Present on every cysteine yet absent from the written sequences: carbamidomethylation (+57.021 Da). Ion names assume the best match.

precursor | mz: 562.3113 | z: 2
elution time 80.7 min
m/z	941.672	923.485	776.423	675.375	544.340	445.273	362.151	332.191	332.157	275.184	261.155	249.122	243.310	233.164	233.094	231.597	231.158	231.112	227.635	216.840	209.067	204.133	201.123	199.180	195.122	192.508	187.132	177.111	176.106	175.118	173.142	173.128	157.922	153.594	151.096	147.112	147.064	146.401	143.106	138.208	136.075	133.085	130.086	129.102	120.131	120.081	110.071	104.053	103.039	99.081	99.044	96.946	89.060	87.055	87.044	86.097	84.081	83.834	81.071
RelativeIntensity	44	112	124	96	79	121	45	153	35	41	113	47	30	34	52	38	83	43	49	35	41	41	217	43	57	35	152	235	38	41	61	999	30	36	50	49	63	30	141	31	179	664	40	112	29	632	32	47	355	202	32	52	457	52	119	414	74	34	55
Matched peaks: imm. K-NH3 84.081; imm. L/I 86.097; imm. M 104.053; imm. F 120.081; y1-H2O 129.102; y1-NH3 130.086; y1 147.112; a2 173.128; b2 201.123; y2 204.133; FT-H2O internal 231.112; TM internal 233.094; FT internal 249.122; y3 261.155; y4 332.191; y5 445.273; y6 544.340; y7 675.375; y8 776.423; y9 923.485
Proposed peptide: SIFTMVLAGGK (secure)
Modified residues: none; Calculated mass: 1122.6107 Da; Precursor error: -2.4 ppm; Matched intensity: 49%; Backbone bonds with an ion: 9 of 10; Protein: Glucose-1-phosphate adenylyltransferase (glgC1, A0A0K2GD78); Position in protein: 3-13; Order taken from the database: S1-I2

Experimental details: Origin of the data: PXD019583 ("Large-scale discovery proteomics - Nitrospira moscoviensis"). The biological source of the sample is Nitrospira moscoviensis. Sample conditions: run type: fraction series; strain: M-1; genome: NZ_CP011801.1; material: cells; medium: NOB mineral salts medium with nitrite; setting: membrane bioreactor, steady state; extract: soluble protein fraction, high pH reversed-phase fractionated; fraction: high pH fraction 7. Proteins were digested with trypsin. Mass spectrometer: Q Exactive.